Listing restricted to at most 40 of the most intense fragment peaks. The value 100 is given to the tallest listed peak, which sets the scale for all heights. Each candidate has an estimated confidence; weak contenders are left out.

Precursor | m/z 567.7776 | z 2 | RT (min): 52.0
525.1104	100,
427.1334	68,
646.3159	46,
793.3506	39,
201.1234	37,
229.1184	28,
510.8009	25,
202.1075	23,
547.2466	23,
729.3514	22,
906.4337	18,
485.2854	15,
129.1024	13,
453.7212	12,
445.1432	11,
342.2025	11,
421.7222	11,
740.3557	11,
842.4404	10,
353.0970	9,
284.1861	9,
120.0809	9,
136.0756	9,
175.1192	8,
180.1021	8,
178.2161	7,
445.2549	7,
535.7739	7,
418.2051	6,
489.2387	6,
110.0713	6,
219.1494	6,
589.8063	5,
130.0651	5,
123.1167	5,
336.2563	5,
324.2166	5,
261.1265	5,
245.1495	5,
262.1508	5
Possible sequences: {"DLLM[Oxidation]VENER": "firm, 99%"}
Mods: oxidation on M4 | Mass error: +1.7 ppm | Matched intensity: 43% | Backbone bonds with an ion: 6 of 8 | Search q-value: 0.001 | Taxon: Homo sapiens | Residues the ladder does not order: D1-L2, N7-E8
Fragment annotation: 646.32 = y5 | 793.35 = y6 | 201.12 = a2 | 229.12 = b2 | 547.25 = y4 | 729.35 = y6-CH4SO | 906.43 = y7 | 453.72 = y7²⁺ | 342.20 = b3 | 421.72 = y7-CH4SO²⁺ | 842.44 = y7-CH4SO | 175.12 = y1 | 535.77 = p-CH4SO²⁺ | 418.21 = y3 | 489.24 = b4

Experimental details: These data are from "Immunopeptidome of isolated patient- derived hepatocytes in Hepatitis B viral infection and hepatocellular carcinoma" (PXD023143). Organism(s): Homo sapiens. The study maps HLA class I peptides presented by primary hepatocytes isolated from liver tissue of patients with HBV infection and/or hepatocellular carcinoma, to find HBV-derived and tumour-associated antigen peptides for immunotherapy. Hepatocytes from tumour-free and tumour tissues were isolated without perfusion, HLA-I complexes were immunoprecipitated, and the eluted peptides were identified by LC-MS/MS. Conditions of this sample: extract: HLA-I bound peptides (immunoprecipitation). The experiment did not involve protease digestion of the sample. Fragmentation: HCD; instrument: Orbitrap Fusion Lumos.